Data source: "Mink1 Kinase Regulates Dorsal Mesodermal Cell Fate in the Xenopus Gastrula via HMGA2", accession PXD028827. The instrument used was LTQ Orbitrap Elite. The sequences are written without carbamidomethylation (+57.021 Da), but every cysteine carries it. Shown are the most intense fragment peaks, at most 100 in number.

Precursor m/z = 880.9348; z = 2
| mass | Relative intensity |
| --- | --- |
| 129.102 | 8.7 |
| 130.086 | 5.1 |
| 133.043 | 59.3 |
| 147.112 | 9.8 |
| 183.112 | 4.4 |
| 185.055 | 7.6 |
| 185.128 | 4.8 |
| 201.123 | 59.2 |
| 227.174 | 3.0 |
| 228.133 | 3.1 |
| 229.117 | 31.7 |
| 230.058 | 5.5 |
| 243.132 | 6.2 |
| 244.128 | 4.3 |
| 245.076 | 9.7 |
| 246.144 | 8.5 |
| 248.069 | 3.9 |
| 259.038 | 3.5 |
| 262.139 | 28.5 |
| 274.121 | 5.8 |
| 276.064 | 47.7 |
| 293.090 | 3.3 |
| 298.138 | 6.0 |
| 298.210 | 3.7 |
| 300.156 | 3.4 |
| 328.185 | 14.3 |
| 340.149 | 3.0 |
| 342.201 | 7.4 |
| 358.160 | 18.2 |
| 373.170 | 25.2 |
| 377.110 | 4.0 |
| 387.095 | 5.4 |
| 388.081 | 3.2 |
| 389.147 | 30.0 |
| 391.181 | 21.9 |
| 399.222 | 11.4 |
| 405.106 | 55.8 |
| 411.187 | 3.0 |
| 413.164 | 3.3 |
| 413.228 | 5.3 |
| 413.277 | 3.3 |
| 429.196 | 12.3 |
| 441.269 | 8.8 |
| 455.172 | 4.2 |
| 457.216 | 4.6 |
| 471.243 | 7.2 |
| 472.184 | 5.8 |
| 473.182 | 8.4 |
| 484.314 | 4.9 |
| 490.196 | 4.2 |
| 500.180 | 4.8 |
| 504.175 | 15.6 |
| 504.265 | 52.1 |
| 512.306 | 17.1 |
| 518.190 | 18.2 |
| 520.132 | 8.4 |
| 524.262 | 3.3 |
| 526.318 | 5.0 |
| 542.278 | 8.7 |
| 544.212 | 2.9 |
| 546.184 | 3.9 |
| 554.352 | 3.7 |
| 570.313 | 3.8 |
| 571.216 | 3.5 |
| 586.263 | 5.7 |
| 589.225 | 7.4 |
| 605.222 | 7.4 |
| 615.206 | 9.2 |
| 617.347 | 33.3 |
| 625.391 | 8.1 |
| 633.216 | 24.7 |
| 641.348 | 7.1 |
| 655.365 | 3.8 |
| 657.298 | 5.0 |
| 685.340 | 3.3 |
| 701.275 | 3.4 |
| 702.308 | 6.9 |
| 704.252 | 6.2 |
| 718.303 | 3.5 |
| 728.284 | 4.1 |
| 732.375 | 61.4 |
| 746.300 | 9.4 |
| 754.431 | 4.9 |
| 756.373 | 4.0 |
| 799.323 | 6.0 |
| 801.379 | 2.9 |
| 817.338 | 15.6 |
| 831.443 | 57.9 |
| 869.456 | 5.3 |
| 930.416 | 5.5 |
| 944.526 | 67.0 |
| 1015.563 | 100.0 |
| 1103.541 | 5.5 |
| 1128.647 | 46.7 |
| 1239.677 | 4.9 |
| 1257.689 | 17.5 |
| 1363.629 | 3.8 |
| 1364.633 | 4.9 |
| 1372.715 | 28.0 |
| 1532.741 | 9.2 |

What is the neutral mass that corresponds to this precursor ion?
Applying (m/z − 1.00728) × 2 yields 1759.855 Da.

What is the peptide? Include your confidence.
DLCDELALVDILEDK
P(correct): 99%
Also possible: none close

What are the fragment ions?
1015.563 (y(9)+), 944.526 (y(8)+), 732.375 (y(6)+), 133.043 (Imm-C(cam)), 201.123 (a(2)+), 831.443 (y(7)+), 405.106 (internal CDE), 504.265 (y(4)+), 276.064 (internal CD), 1128.647 (y(10)+), 617.347 (y(5)+), 229.117 (b(2)+), 389.147 (b(3)+), 262.139 (y(2)+), 1372.715 (y(12)+), 373.170 (y(3)-H2O+), 633.216 (b(5)+), 391.181 (y(3)+), 358.160 (internal DEL), 518.190 (internal LCDE), 1257.689 (y(11)+), 504.175 (b(4)+), 817.338 (b(7)+), 328.185 (internal LVD), 429.196 (internal DELA), 399.222 (internal ALVD), 147.112 (y(1)+), 245.076 (internal DE), 746.300 (b(6)+), 1532.741 (y(13)+), 615.206 (b(5)-H2O+), 441.269 (internal LVDI), 129.102 (y(1)-H2O+), 605.222 (a(5)+), 342.201 (internal DIL), 471.243 (internal DILE), 243.132 (internal EL), 799.323 (b(7)-H2O+), 274.121 (internal LC), 930.416 (b(8)+), 387.095 (internal CDE-H2O), 130.086 (y(1)-NH3+), 1239.677 (y(11)-H2O+), 185.128 (internal LA), 244.128 (y(2)-H2O+), 728.284 (b(6)-H2O+), 248.069 (internal CD-CO), 298.210 (internal LAL), 718.303 (a(6)+), 340.149 (internal DEL-H2O), 227.174 (internal IL)

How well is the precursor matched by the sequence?
The mass error is 0.0 ppm, as the calculated m/z is 880.9348.

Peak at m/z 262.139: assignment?
The ion at m/z 262.139 is y(2)+, corresponding to the last 2 residues (DK), charge 1+.

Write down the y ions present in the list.
y1, y2, y3, y4, y5, y6, y7, y8, y9, y10, y11, y12 and y13.

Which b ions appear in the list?
b2, b3, b4, b5, b6, b7 and b8.